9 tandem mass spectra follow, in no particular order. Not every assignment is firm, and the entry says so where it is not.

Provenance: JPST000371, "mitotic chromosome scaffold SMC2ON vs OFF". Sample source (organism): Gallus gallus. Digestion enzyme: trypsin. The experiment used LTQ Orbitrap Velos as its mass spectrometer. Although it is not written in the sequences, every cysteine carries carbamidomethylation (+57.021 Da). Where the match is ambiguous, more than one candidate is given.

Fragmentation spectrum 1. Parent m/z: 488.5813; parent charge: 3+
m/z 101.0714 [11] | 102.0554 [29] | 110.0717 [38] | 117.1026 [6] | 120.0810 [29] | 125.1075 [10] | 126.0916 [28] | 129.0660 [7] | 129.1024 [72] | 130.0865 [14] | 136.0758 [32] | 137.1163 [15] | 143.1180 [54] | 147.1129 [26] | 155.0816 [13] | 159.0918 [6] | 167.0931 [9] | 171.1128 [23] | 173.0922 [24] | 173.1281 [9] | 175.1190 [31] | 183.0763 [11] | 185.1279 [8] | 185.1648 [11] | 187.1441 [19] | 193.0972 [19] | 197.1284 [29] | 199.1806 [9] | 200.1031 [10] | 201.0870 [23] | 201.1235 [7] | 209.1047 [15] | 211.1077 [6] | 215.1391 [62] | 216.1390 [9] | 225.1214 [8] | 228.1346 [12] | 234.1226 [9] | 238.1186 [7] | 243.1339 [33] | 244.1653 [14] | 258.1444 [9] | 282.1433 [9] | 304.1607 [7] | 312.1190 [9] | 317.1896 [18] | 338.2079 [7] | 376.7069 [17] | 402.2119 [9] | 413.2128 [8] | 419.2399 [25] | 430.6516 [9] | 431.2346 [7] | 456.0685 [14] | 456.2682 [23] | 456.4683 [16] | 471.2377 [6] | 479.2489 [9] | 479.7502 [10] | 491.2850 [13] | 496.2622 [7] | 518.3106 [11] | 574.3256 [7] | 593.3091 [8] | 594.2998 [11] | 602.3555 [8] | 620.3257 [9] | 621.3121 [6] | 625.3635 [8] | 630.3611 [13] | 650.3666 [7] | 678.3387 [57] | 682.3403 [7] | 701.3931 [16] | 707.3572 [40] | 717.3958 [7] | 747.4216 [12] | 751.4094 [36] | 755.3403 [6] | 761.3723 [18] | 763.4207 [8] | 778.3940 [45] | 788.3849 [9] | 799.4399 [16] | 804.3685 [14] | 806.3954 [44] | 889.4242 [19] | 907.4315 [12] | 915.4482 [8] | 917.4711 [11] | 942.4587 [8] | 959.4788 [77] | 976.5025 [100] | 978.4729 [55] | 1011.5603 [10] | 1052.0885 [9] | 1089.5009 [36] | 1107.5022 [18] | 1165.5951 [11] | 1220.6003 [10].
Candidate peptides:
* ELLEAEASESKEK with an M+1 precursor | confident
Mods: none; Formula: C61H103N15O26; Cleavages seen: 8 of 12
Fragment matches: 147.1129 = y1; 491.2850 = y4; 620.3257 = y5; 707.3572 = y6; 778.3940 = y7; 907.4315 = y8; 978.4729 = y9; 1220.6003 = y11; 243.1339 = b2; 129.1024 = y1-H2O; 130.0865 = y1-NH3; 258.1444 = y2-H2O; 761.3723 = y7-NH3; 889.4242 = y8-H2O; 1089.5009 = y10-H2O; 225.1214 = b2-H2O; 338.2079 = b3-H2O; 102.0554 = a1; 215.1391 = a2

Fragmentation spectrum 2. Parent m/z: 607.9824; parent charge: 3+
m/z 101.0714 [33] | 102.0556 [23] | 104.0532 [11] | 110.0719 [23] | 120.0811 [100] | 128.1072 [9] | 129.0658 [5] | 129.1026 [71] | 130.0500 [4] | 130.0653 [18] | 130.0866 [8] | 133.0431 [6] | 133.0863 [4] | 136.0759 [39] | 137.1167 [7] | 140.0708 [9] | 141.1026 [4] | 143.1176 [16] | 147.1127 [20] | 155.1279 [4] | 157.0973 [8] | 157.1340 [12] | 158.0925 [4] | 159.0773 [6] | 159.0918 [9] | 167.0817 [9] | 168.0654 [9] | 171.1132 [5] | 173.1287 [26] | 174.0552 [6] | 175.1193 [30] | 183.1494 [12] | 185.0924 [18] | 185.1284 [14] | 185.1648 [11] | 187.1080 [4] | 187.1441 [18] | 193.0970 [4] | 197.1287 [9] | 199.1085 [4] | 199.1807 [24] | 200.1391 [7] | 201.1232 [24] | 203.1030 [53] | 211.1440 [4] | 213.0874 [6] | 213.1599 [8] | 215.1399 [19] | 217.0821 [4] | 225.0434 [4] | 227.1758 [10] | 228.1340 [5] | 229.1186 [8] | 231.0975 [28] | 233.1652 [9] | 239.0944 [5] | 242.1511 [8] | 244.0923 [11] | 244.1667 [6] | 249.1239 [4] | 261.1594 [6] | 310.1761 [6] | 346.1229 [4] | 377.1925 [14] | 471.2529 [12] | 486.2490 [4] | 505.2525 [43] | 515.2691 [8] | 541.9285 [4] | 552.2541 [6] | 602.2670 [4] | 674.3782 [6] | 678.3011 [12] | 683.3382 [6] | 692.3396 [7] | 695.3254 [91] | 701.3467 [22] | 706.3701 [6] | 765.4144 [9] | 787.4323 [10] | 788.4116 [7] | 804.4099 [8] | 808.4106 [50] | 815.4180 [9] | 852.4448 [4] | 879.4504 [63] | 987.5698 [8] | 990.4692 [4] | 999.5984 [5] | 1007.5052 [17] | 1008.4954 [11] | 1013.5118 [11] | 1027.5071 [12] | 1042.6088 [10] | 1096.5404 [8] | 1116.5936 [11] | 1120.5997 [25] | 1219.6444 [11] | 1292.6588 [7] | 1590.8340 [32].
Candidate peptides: unassigned

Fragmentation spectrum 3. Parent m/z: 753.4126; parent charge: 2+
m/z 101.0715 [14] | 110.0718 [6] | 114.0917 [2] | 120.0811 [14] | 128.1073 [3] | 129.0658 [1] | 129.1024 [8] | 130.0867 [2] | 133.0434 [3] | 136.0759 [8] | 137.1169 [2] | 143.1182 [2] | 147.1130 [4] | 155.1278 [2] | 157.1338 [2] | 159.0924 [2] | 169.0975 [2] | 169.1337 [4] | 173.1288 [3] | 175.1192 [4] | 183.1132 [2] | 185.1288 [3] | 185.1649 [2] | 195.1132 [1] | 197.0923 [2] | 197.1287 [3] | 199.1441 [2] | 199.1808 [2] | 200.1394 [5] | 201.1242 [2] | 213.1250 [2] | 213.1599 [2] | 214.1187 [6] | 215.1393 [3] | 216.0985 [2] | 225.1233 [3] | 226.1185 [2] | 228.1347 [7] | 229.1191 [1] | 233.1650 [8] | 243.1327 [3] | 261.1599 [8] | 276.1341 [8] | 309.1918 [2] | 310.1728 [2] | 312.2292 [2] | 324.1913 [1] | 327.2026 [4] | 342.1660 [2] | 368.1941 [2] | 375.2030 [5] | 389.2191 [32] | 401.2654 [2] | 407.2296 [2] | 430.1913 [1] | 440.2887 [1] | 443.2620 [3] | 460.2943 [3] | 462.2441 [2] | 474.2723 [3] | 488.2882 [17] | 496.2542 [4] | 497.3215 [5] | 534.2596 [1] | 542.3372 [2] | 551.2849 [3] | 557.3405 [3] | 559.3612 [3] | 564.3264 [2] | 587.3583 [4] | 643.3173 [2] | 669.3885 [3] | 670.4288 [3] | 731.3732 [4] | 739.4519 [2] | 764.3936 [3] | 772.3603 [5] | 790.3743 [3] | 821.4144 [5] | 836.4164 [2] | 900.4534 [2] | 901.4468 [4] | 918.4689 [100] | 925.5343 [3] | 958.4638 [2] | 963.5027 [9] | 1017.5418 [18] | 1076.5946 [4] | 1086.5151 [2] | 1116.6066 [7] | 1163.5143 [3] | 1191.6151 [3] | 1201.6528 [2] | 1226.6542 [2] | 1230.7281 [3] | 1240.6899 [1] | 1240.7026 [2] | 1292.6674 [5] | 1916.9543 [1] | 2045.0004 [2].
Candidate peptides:
* LFQVVPGGGVQFEK with an M+1 precursor | confident
Mods: none; Formula: C71H109N17O19; Cleavages seen: 8 of 13
Fragment matches: 147.1130 = y1; 551.2849 = y4; 764.3936 = y7; 821.4144 = y8; 918.4689 = y9; 1017.5418 = y10; 1116.6066 = y11; 261.1599 = b2; 389.2191 = b3; 488.2882 = b4; 587.3583 = b5; 129.1024 = y1-H2O; 130.0867 = y1-NH3; 534.2596 = y4-NH3; 900.4534 = y9-H2O; 901.4468 = y9-NH3; 1226.6542 = y12-H2O; 233.1650 = a2; 460.2943 = a4; 559.3612 = a5; 169.1337 = internal VP-CO; 197.1287 = internal VP; 199.1441 = internal VV; 200.1394 = internal QV-CO; 214.1187 = internal GGV; 228.1347 = internal QV; 276.1341 = internal FQ; 327.2026 = internal QVV; 368.1941 = internal PGGGV; 375.2030 = internal FQV; 474.2723 = internal FQVV; 496.2542 = internal PGGGVQ; 101.0715 = immonium Q; 120.0811 = immonium F

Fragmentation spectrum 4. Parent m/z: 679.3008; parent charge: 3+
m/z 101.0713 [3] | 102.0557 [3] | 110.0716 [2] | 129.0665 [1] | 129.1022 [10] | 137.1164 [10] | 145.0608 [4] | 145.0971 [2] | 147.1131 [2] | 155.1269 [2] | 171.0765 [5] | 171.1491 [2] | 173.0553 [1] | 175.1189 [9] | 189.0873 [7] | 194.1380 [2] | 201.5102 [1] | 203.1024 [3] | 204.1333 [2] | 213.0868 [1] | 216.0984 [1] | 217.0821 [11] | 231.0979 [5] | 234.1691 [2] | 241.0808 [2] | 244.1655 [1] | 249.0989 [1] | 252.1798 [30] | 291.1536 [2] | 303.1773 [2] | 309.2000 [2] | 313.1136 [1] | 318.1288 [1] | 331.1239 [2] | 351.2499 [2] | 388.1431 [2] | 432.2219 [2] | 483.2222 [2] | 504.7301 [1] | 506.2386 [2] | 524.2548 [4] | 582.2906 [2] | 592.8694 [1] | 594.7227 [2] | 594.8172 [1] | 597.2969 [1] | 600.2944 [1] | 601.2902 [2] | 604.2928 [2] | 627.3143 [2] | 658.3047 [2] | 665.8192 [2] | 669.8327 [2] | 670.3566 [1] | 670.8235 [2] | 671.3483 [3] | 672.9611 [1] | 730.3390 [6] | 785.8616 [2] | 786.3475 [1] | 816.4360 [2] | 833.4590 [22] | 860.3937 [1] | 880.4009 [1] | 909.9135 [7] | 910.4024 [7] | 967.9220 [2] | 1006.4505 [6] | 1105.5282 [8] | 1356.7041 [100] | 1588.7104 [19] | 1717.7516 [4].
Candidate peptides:
* TDTEEEEEQQQQKEQR with an M+1 precursor | confident
Mods: none; Formula: C79H127N25O38; Cleavages seen: 10 of 15
Fragment matches: 175.1189 = y1; 303.1773 = y2; 432.2219 = y3; 816.4360 = y6; 601.2902 = y9++; 665.8192 = y10++; 730.3390 = y11++; 1588.7104 = y12; 1717.7516 = y13; 909.9135 = y14++; 217.0821 = b2; 318.1288 = b3; 670.3566 = y5-H2O; 671.3483 = y5-NH3; 785.8616 = y12-H2O++; 786.3475 = y12-NH3++; 189.0873 = a2; 672.9611 = parent-H2O+++; 101.0713 = immonium Q; 102.0557 = immonium E

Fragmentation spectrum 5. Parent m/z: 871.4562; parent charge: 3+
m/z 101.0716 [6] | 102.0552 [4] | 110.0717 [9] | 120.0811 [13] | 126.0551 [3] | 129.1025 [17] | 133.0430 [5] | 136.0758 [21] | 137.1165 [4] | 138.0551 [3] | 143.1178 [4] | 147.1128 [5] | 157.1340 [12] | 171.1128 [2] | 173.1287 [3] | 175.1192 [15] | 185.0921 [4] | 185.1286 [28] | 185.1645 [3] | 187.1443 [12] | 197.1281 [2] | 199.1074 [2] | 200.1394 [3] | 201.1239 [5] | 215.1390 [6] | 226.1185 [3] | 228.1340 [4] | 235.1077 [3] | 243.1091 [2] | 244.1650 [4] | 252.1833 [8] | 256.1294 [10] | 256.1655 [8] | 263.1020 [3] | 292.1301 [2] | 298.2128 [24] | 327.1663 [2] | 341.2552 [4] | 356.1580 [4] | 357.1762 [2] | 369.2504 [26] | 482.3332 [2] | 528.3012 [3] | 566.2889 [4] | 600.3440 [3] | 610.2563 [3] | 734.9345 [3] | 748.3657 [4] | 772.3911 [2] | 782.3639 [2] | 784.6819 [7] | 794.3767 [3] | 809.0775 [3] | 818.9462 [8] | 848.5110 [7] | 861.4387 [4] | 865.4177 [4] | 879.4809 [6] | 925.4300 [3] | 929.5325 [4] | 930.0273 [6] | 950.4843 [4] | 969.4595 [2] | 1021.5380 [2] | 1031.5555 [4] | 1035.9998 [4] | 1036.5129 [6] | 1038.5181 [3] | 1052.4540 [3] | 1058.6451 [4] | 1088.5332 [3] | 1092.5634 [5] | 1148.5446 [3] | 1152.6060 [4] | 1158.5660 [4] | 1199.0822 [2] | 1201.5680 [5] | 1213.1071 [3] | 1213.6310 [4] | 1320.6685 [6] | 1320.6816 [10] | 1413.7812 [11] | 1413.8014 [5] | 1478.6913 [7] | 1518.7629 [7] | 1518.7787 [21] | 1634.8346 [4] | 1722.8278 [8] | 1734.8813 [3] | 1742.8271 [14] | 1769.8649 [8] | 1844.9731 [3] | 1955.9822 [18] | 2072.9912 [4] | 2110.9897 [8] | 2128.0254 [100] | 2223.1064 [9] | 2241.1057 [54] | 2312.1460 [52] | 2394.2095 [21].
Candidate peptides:
* LAIALGDSVNHPTPMAAAANEVYKR with an M+3 precursor | confident
Mods: none; Formula: C114H185N33O35S; Cleavages seen: 13 of 24
Fragment matches: 175.1192 = y1; 879.4809 = y7; 1021.5380 = y9; 1092.5634 = y10; 1320.6685 = y12; 1518.7787 = y14; 1769.8649 = y16; 1955.9822 = y18; 1035.9998 = y19++; 2128.0254 = y20; 2241.1057 = y21; 2312.1460 = y22; 1213.1071 = y23++; 809.0775 = y23+++; 185.1286 = b2; 298.2128 = b3; 369.2504 = b4; 482.3332 = b5; 2110.9897 = y20-NH3; 2223.1064 = y21-H2O; 157.1340 = a2; 341.2552 = a4; 143.1178 = internal LG-CO; 171.1128 = internal LG; 199.1074 = internal PT; 256.1655 = internal AIA; 357.1762 = internal ALGD; 102.0552 = immonium E; 110.0717 = immonium H; 136.0758 = immonium Y

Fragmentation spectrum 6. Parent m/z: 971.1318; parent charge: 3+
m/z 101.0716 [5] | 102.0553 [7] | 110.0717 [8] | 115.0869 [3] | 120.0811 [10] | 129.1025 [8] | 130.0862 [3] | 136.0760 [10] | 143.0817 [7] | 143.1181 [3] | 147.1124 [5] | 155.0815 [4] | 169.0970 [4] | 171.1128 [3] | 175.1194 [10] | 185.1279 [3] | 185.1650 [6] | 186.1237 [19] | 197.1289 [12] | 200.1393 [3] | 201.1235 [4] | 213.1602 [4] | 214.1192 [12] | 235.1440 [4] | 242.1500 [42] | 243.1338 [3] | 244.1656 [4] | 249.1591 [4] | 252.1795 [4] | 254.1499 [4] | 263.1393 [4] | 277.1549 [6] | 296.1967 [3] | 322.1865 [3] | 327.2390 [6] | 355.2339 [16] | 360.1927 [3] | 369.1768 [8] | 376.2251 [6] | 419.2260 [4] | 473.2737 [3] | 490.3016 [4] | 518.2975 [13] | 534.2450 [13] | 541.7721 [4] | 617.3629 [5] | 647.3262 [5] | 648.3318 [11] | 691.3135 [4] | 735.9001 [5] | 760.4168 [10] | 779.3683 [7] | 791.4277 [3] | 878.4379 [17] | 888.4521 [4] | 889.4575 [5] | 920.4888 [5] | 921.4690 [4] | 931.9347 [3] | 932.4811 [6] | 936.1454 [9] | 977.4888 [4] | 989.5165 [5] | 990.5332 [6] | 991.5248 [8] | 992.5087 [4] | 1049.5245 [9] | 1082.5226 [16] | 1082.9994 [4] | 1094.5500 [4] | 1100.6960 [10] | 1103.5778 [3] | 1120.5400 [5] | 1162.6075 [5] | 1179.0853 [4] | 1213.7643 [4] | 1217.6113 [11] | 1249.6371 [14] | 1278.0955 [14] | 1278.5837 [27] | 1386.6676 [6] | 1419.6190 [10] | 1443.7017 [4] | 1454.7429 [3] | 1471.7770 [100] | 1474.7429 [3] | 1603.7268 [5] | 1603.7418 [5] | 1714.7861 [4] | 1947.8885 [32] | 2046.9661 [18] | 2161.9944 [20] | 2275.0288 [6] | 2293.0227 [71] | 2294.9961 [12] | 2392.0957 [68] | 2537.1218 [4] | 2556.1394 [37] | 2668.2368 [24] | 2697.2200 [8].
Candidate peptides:
* AAVLYVMDVSEQCGHSLEEQVELFR with an M+2 precursor | confident
Mods: only the fixed ones; Formula: C126H197N33O42S2; Cleavages seen: 17 of 24
Fragment matches: 175.1194 = y1; 322.1865 = y2; 791.4277 = y6; 920.4888 = y7; 1162.6075 = y9; 1249.6371 = y10; 1443.7017 = y12; 1603.7418 = y13; 1947.8885 = y16; 2046.9661 = y17; 2161.9944 = y18; 2293.0227 = y19; 2392.0957 = y20; 1278.0955 = y21++; 2668.2368 = y22; 143.0817 = b2; 242.1500 = b3; 355.2339 = b4; 518.2975 = b5; 617.3629 = b6; 1049.5245 = b10; 1714.7861 = y14-NH3; 2275.0288 = y19-H2O; 2537.1218 = y21-H2O; 115.0869 = a2; 327.2390 = a4; 490.3016 = a5; 143.1181 = internal AV-CO; 171.1128 = internal AV; 185.1650 = internal VL-CO; 201.1235 = internal SL; 213.1602 = internal VL; 235.1440 = internal YV-CO; 243.1338 = internal LE; 249.1591 = internal LY-CO; 263.1393 = internal YV; 277.1549 = internal LY; 376.2251 = internal VLY; 101.0716 = immonium Q; 102.0553 = immonium E; 110.0717 = immonium H; 120.0811 = immonium F; 136.0760 = immonium Y

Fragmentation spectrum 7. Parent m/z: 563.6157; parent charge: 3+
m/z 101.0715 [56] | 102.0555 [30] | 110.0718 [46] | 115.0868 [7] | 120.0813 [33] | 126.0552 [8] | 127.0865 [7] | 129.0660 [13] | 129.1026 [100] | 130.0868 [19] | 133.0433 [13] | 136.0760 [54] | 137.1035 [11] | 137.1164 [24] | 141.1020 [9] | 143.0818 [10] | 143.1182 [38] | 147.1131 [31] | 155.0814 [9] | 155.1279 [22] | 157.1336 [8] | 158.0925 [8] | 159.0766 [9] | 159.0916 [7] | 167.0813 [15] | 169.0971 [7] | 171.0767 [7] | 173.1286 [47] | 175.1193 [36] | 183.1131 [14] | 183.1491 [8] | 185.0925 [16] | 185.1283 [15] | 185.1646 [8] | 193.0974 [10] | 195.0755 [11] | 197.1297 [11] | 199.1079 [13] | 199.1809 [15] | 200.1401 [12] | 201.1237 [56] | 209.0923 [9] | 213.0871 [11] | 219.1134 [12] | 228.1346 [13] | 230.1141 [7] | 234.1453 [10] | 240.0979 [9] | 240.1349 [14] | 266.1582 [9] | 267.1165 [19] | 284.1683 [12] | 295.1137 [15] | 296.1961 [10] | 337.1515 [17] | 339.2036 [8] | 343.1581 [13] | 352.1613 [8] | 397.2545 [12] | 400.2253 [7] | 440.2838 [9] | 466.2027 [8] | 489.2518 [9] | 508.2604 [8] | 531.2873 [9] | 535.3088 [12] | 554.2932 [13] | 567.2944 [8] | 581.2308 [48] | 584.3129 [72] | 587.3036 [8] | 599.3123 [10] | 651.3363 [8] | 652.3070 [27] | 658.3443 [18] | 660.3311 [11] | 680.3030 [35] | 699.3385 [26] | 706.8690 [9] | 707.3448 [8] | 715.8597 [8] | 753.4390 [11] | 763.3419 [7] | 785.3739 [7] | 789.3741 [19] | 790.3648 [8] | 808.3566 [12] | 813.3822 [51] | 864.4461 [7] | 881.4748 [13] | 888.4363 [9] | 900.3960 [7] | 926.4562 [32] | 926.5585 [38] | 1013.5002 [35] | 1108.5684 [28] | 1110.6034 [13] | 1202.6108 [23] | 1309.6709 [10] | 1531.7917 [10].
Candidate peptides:
* DVHNDVQQEQVIEK[Label:13C(6)15N(2)] | fairly confident
Mods: a heavy SILAC label on K14; Formula: C64[13C]6H113N19[15N]2O27; Mass error: -0.2 ppm; Cleavages seen: 8 of 13
Fragment matches: 155.1279 = y1; 284.1683 = y2; 397.2545 = y3; 881.4748 = y7; 352.1613 = b3; 466.2027 = b4; 581.2308 = b5; 680.3030 = b6; 808.3566 = b7; 137.1164 = y1-H2O; 266.1582 = y2-H2O; 864.4461 = y7-NH3; 660.3311 = y11-H2O++; 652.3070 = a6; 101.0715 = immonium Q; 102.0555 = immonium E; 110.0718 = immonium H

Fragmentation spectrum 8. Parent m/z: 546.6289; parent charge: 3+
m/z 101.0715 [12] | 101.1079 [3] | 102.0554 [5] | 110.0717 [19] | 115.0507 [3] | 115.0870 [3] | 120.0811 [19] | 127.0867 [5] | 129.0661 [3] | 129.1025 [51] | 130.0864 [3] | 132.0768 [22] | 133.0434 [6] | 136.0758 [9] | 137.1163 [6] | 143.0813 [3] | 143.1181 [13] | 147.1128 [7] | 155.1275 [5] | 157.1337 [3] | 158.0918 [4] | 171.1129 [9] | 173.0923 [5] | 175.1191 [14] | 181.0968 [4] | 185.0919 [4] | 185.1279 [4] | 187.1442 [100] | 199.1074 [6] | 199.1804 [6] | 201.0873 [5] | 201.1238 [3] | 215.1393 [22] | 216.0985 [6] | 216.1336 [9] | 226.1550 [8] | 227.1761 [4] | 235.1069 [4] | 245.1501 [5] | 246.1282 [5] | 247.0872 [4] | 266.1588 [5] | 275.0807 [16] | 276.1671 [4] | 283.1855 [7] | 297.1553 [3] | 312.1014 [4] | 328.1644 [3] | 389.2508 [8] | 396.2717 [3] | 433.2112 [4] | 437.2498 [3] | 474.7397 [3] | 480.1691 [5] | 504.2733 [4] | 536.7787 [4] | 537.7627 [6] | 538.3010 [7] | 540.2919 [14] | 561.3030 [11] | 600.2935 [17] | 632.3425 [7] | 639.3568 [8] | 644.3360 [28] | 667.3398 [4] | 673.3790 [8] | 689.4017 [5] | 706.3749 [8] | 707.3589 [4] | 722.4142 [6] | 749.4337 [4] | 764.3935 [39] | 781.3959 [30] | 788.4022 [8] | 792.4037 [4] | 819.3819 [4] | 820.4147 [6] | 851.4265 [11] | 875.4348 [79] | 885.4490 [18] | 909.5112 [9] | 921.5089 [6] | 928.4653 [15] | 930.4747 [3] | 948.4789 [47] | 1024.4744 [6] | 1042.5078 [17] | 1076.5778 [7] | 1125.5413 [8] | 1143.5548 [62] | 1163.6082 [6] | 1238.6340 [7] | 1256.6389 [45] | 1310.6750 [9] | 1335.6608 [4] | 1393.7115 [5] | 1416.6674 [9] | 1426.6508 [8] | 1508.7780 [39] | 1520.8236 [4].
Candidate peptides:
* KPTFSKPSPETYVR with an M+1 precursor | confident
Mods: none; Formula: C75H117N19O22; Cleavages seen: 12 of 13
Fragment matches: 175.1191 = y1; 437.2498 = y3; 538.3010 = y4; 667.3398 = y5; 764.3935 = y6; 851.4265 = y7; 948.4789 = y8; 474.7397 = y8++; 1076.5778 = y9; 1163.6082 = y10; 1310.6750 = y11; 1508.7780 = y13; 226.1550 = b2; 561.3030 = b5; 689.4017 = b6; 158.0918 = y1-NH3; 930.4747 = y8-H2O; 1393.7115 = y12-H2O; 101.1079 = a1; 540.2919 = parent-H2O+++; 433.2112 = internal PTFS; 102.0554 = immonium E; 120.0811 = immonium F; 136.0758 = immonium Y

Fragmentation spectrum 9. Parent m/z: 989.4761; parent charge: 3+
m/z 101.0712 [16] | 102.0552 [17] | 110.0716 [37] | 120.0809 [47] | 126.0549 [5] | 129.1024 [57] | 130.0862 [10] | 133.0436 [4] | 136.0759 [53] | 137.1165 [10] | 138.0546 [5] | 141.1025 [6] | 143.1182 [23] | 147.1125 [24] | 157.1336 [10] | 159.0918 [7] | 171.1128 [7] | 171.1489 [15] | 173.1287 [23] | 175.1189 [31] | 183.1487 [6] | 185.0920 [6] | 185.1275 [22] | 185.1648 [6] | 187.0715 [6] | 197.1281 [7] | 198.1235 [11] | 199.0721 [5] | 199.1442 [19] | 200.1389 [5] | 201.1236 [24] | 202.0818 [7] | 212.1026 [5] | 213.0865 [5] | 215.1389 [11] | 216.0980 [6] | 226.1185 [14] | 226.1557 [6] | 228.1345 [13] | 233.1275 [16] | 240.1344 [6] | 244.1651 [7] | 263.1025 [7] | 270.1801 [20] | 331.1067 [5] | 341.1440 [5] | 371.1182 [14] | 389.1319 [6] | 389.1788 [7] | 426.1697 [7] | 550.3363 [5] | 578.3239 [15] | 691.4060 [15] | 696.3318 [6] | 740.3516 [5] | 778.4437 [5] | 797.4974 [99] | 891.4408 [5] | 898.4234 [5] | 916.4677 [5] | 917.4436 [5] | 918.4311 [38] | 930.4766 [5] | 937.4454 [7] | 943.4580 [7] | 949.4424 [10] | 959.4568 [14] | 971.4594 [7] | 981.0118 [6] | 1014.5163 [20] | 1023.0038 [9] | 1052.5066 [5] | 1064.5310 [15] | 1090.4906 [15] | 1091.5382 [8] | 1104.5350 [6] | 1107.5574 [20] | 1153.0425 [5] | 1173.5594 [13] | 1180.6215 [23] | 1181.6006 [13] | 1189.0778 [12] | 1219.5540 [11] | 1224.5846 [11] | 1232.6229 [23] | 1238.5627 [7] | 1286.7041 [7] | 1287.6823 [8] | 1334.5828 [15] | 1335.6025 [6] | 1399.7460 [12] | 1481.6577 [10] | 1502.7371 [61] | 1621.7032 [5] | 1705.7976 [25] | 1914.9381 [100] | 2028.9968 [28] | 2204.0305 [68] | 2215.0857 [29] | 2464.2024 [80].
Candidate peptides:
* DGESISYSVLPLSDGPEGSTSSRPQMIR with an M+1 precursor | fairly confident
Mods: none; Formula: C124H201N35O47S; Cleavages seen: 8 of 27
Fragment matches: 175.1189 = y1; 1502.7371 = y14; 1914.9381 = y18; 1014.5163 = y19++; 1107.5574 = y21++; 1189.0778 = y22++; 2464.2024 = y23; 1232.6229 = y23++; 389.1319 = b4; 949.4424 = y18-NH3++; 371.1182 = b4-H2O; 1153.0425 = b23-NH3++; 341.1440 = internal GPEG; 101.0712 = immonium Q; 102.0552 = immonium E; 136.0759 = immonium Y